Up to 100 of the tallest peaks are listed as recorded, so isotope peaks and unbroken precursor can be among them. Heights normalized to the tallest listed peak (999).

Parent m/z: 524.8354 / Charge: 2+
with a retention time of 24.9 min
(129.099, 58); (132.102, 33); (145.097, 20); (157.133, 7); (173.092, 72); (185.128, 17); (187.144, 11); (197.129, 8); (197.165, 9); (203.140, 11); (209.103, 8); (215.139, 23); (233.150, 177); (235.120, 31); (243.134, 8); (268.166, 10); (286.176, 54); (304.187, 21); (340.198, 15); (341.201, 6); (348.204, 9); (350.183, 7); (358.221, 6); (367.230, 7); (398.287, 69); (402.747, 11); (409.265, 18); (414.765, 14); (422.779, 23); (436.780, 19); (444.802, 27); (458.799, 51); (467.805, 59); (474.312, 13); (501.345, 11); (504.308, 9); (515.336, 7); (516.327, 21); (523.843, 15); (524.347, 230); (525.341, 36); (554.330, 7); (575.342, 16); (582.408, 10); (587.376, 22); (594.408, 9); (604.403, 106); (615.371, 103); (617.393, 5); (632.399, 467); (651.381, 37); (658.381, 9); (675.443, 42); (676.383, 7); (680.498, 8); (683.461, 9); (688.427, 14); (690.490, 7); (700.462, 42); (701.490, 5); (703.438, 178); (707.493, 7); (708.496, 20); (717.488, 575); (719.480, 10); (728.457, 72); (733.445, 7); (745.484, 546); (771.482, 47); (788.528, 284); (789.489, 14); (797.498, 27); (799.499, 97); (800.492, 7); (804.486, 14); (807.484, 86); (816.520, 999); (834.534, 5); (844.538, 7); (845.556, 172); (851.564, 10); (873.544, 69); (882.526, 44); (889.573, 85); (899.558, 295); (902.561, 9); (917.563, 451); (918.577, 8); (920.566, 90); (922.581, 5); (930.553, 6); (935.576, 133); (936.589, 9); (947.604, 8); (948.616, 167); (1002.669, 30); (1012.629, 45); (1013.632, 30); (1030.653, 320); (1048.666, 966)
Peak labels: 132.10 is y1 | 233.15 is y2 | 304.19 is y3 | 554.33 is y5 | 651.38 is y6 | 807.48 is y7 | 920.57 is y8 | 398.29 is b3 | 632.40 is b5 | 745.48 is b6 | 816.52 is b7 | 917.56 is b8 | 215.14 is y2-18 | 286.18 is y3-18 | 902.56 is y8-18 | 615.37 is b5-17 | 728.46 is b6-17 | 799.50 is b7-17 | 899.56 is b8-18 | 604.40 is a5 | 717.49 is a6 | 788.53 is a7 | 889.57 is a8 | 516.33 is precursor-17(2+) | 1048.67 is precursor | 145.10 is int. AT-28 | 157.13 is int. IA-28 | 173.09 is int. AT | 185.13 is int. IA | 235.12 is int. PH | 348.20 is int. PHI | 504.31 is int. IRPH
Match: KIRPHIATL
Assignment confidence: 99%
Matched intensity: 72%
Bond coverage: 8 of 8
Species: Homo sapiens
Neutral mass: 1047.656 Da
Stretches of unproven order: none

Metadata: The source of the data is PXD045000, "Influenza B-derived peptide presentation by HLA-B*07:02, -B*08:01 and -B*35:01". This sample is of Homo sapiens origin. Conditions of this sample: strain: C1R.B*07:02; material: B-lymphoblastoid cells; genotype: transfected with HLA-B*07:02; treatment: uninfected; extract: HLA class I peptides immunopurified with W6/32 antibody; fraction: pool 5. The peptides were measured without protease digestion. The mass spectrometer was Q Exactive.